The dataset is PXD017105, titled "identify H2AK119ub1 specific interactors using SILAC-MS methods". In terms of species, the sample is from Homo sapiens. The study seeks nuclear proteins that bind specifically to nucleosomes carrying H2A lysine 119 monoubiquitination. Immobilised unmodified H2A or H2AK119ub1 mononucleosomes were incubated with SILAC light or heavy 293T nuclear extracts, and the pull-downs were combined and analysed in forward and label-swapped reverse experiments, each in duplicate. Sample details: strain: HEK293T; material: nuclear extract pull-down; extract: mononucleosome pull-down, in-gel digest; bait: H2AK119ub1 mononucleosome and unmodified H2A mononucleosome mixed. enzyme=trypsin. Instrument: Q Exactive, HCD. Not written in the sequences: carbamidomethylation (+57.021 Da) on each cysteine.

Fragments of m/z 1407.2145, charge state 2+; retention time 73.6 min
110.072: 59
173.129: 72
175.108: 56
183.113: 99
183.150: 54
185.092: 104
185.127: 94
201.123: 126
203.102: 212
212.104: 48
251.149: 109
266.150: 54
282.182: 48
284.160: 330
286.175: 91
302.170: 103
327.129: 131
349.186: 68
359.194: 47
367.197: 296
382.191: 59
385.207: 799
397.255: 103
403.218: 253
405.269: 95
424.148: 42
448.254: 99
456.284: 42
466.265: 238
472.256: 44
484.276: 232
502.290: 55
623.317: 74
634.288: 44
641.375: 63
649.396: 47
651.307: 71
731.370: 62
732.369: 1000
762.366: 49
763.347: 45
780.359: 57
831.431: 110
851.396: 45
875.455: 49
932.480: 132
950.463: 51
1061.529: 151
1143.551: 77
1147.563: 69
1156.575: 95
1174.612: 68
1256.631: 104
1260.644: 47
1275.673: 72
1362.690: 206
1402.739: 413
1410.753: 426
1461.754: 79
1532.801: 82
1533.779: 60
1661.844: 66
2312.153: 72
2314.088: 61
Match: TTVTVPNDGGPIEAVSTIETVPYWTR(+10.01) (prob. 99%)
Calculated monoisotopic mass: 2812.4159 Da
Error: -0.5 ppm
Share of listed intensity explained: 62%
Protein match: Rac GTPase-activating protein 1 (RACGAP1, Q9H0H5)
Residues: 219-244
Order taken from the database: P6-I12, S16-T17, P22-Y23
Peak assignments:
y1: 185.13
y2: 286.18
y3: 472.26
y5: 732.37
y6: 831.43
y7: 932.48
y8: 1061.53
y9: 1174.61
y11: 1362.69
y12: 1461.75
y13: 1532.80
y14: 1661.84
y21: 2312.15
y21(2+): 1156.58
y23(2+): 1256.63
b2: 203.10
b3: 302.17
b4: 403.22
b5: 502.29
y21-18(2+): 1147.56
b2-18: 185.09
b3-18: 284.16
b4-18: 385.21
b5-18: 484.28
a2: 175.11
TV-28 internal: 173.13
TV-18 internal: 183.11
TV internal: 201.12
PN internal: 212.10
PND internal: 327.13
AVST internal: 359.19